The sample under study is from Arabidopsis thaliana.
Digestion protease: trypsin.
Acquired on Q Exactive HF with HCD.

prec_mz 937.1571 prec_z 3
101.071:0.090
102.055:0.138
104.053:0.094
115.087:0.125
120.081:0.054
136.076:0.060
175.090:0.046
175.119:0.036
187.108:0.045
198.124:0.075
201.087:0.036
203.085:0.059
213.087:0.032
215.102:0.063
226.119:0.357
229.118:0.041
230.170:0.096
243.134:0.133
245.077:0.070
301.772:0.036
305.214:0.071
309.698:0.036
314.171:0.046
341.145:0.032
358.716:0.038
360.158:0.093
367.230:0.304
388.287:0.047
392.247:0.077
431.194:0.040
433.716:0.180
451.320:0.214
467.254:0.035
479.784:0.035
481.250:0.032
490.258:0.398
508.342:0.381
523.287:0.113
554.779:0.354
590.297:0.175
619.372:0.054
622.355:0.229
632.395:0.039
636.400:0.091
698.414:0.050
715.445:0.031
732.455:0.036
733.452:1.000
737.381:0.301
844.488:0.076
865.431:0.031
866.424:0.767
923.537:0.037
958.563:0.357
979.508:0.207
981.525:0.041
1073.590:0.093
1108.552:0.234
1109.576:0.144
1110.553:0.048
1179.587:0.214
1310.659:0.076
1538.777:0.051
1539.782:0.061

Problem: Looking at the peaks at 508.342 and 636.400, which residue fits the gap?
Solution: The distance between the peaks is 128.058, which fits the residue mass of glutamine (Q), 128.059.

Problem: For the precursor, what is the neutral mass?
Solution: The expression (m/z − 1.00728) × 3 evaluates to 2808.449 Da.

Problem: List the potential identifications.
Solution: (tmtpro)-SMVDELEAMLDVVDPQPQGK(tmtpro)
Assignment confidence: confident

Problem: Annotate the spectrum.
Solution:
ion	m/z
y1	451.320
y2	508.342
y3	636.400
y4	733.452
y4++	367.230
y6	958.563
y6++	479.784
y7	1073.590
b1	392.247
b2	523.287
b3	622.355
b4	737.381
b5	866.424
b6	979.508
b7	1108.552
b8	1179.587
y3-NH3	619.372
y4-H2O	715.445
y4-NH3++	358.716
y5-NH3	844.488
int. AM-CO	175.090
int. VD-CO	187.108
int. PQ-CO	198.124
int. EA	201.087
int. AM	203.085
int. DP	213.087
int. VD	215.102
int. PQ	226.119
int. LD	229.118
int. EL	243.134
int. DE	245.077
int. LEA	314.171
int. DPQ	341.145
int. MLD	360.158
int. AMLD	431.194
imm(Q)	101.071
imm(E)	102.055
imm(M)	104.053
tag ion	305.214

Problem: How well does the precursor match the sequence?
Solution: The error is -1.4 ppm, given a calculated m/z of 937.1584.

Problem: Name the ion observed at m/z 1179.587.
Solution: Ion b8 is the peak at m/z 1179.587: the first 8 residues (SMVDELEA), charge 1+.

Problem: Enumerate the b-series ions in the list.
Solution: b1, b2, b3, b4, b5, b6, b7 and b8.